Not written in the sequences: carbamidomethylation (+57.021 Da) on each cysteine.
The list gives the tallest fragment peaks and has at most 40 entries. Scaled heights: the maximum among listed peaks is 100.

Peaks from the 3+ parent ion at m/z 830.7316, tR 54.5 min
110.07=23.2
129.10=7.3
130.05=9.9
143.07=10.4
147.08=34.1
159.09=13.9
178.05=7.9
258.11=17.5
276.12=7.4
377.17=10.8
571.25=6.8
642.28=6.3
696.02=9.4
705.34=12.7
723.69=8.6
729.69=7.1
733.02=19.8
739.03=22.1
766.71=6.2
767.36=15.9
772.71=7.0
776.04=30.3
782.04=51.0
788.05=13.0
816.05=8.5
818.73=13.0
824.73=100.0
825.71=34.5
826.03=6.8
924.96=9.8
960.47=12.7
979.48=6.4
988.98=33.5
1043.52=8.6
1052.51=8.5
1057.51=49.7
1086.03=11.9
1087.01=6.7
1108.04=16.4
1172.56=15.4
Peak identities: 110.07 imm. H | 130.05 y1-NH3 | 147.08 y1 | 159.09 imm. W | 258.11 y2-H2O | 276.12 y2 | 377.17 y3 | 571.25 y5 | 642.28 y6 | 824.73 parent-H2O+++ | 924.96 b15++ | 960.47 b16++ | 988.98 b17++ | 1043.52 y18-H2O++ | 1052.51 y18++ | 1057.51 b18++ | 1108.04 b19++ | 1172.56 b20++
Assignment: EAWFTSRTEELNREVAGHTEQ, good
PTMs: none | Elemental formula: C106H160N32O38 | Mass error: +6.4 ppm | Intensity explained: 55% | Backbone bonds with an ion: 7 of 20 | Source protein: Keratin, type I cytoskeletal 19 (KRT19, P08727) | Protein positions: 268-288 | Neutral mass: 2489.173 Da | Stretches of unproven order: E1-W3, F4-V15

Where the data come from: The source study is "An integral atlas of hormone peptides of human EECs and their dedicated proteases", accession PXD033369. Organism of origin: Homo sapiens. Human ileum-derived organoids with doxycycline-inducible NEUROG3 were differentiated into enteroendocrine cells to study prohormone processing. CRISPR-Cas9 knockouts of hormone-processing proteases (PCSK1, PCSK2, PCSK1/PCSK2, CPE, CPB1 and others) were compared with parental and wild-type sibling clones by peptidomics of intracellular lysates and stimulated secretomes, in technical triplicates. Lysates: urea lysis, methanol/chloroform peptide extraction; supernatants acidified. Reduction/alkylation, Oasis HLB SPE. Nano-LC C18 (Poroshell 50 cm), 95 min gradient, Orbitrap Exploris 480 DDA, stepped HCD. Recorded for this sample: genotype: wild type. Digestion: none; peptides measured without protease treatment. Note that the instrument was Orbitrap Exploris 480.